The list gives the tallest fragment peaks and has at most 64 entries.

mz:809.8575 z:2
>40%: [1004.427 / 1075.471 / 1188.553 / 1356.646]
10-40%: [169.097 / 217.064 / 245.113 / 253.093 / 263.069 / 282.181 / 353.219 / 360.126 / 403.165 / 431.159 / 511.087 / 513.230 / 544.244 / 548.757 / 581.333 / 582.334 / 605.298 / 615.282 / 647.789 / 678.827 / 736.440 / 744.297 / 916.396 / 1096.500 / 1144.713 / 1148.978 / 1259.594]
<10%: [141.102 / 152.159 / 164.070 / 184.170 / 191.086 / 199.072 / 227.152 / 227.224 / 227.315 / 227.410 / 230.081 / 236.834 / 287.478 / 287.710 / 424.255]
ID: M[Oxidation]DPALAAQYEHDLE [strong]
Chemical formula: C69H103N17O26S
Monoisotopic mass: 1617.6981 Da
Bond coverage: 6 of 13
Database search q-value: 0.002
Protein: GTP-binding nuclear protein Ran (RAN, P62826)
Species: Homo sapiens
Measured neutral mass: 1617.700 Da
Order not shown by the fragments: M1-D2, A7-E10, H11-E14
Ions assigned:
- 141.10: internal PA-28
- 169.10: internal PA
- 199.07: b(2)-64
- 253.09: internal HD
- 263.07: b(2)
- 282.18: internal PAL
- 353.22: internal PALA
- 360.13: b(3)
- 403.17: a(4)
- 424.26: internal PALAA
- 431.16: b(4)
- 513.23: y(4)
- 544.24: b(5)
- 615.28: b(6)
- 678.83: y(12)(2+)
- 1004.43: y(8)
- 1075.47: y(9)
- 1188.55: y(10)
- 1259.59: y(11)
- 1356.65: y(12)

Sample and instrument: Biological source: Homo sapiens. Sample conditions: strain: SU-DIPG35; material: cultured cells; health: diffuse intrinsic pontine glioma; medium: tumor stem medium; extract: HLA-A2 peptide pull-down (BB7.2); method: Q Exactive Plus, nanoLC-MS/MS DDA. The samples were not digested with a protease.